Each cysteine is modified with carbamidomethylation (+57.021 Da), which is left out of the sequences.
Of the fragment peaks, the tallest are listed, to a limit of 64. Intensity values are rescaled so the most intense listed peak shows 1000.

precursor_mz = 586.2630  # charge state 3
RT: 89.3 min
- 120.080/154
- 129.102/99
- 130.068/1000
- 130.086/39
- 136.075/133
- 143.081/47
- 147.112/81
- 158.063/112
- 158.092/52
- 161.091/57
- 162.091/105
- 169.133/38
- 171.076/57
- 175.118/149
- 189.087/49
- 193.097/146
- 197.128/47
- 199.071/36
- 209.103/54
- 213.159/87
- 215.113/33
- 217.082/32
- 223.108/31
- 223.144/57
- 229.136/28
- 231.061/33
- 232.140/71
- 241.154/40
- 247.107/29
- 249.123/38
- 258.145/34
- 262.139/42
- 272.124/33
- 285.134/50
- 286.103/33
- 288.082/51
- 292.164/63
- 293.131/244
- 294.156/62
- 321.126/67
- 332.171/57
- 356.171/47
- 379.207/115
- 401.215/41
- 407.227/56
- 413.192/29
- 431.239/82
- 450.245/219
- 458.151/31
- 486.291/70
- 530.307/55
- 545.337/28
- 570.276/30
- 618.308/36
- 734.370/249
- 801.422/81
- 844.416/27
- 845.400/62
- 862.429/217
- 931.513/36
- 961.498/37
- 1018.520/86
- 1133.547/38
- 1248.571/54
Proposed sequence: (+26)-MYSTDDGVQFHAFGR
ID confidence: high
Precursor error: -0.2 ppm; Share of listed intensity explained: 69%; Backbone bonds with an ion: 13 of 14; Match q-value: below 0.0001; Measured neutral mass: 1755.767 Da
Fragment assignments:
120.080	immonium F
130.068	a1
136.075	immonium Y
158.063	b1
158.092	y1-NH3
161.091	int(ST-CO)
171.076	int(ST-H2O)
175.118	y1
189.087	int(ST)
199.071	int(TD-H2O)
209.103	int(HA)
215.113	y2-NH3
217.082	int(TD)
231.061	int(DD)
232.140	y2
272.124	int(DGV)
285.134	int(FH)
288.082	int(DDG)
293.131	a2
294.156	y5++
321.126	b2
356.171	int(FHA)
379.207	y3
413.192	int(QFH)
450.245	y4
570.276	y5-NH3
734.370	y6
845.400	y7-NH3
862.429	y7
961.498	y8
1018.520	y9
1133.547	y10
1248.571	y11

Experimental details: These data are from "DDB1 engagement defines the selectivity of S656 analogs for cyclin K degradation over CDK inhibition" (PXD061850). The sample originates from Homo sapiens. Sample conditions: strain: OCI-AML5; material: cells. Proteolytic enzyme: trypsin. Spectra were recorded on Q Exactive HF using HCD fragmentation.